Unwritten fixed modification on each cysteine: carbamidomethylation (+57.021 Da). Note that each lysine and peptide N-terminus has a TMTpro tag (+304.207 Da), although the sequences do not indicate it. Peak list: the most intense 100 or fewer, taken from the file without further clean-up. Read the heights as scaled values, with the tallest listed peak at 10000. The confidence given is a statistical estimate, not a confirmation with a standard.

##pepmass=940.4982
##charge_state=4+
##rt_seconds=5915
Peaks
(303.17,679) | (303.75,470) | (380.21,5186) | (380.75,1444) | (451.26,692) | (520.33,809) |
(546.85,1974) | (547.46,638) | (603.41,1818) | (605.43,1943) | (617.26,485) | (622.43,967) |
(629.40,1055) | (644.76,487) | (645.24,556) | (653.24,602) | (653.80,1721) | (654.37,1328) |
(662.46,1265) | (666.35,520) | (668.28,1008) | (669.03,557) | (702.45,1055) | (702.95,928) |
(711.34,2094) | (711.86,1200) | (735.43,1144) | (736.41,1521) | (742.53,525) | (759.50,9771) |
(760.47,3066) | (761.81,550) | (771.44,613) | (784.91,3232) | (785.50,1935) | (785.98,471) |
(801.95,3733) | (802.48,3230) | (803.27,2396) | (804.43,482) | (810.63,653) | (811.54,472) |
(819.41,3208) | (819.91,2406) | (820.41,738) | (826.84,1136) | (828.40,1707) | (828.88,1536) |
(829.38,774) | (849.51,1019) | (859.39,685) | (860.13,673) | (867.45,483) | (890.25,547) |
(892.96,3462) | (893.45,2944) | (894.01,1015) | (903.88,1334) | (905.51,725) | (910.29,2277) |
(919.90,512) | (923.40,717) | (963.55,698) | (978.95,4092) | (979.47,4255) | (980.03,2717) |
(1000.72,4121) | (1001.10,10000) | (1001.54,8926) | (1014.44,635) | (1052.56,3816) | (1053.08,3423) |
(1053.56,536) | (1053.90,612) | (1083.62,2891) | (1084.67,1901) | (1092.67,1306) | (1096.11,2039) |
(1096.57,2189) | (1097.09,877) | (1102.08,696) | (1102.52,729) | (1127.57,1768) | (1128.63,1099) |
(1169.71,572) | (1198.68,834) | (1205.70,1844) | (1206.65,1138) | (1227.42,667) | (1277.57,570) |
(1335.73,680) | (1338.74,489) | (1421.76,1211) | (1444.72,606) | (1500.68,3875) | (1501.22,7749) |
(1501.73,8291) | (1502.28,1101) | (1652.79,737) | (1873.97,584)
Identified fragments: y1 = 451.26, y3 = 605.43, y3++ = 303.17, y4 = 662.46, y5 = 759.50, y5++ = 380.21, y8 = 1083.62, y9 = 1198.68, y10 = 1335.73, y10++ = 668.28, y13++ = 801.95, y14++ = 859.39, y16+++ = 629.40, y17++ = 979.47, y17+++ = 653.24, y18++ = 1052.56, y19++ = 1096.57, y20++ = 1169.71, y21++ = 1227.42, y22++ = 1277.57, b3 = 622.43, b4 = 735.43, b5 = 849.51, b6 = 963.55, b7 = 1092.67, b7++ = 546.85, b8 = 1205.70, b8++ = 603.41, b10 = 1421.76, b10++ = 711.34, b11++ = 784.91, b12++ = 828.40, b14 = 1873.97, b18++ = 1127.57, b22++ = 1338.74, b25++ = 1501.22, y5-NH3 = 742.53, y5 iso1 = 760.47, y8 iso1 = 1084.67, b8 iso1 = 1206.65
Sequences that fit:
* GFLLNNELTDFSFAPADPAVHDPNLPGPGK: 0.99
Monoisotopic mass: 3757.9601 Da
Error: +1.0 ppm
Explained intensity: 43%
Neutral mass: 3757.964 Da

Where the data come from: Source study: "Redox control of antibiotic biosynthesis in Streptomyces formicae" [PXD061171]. Sample organism: Streptomyces formicae. Proteins were digested with trypsin. The fragmentation method was CID, and the measurements were made on Orbitrap Eclipse. Fragment tolerance: 0.5 m/z.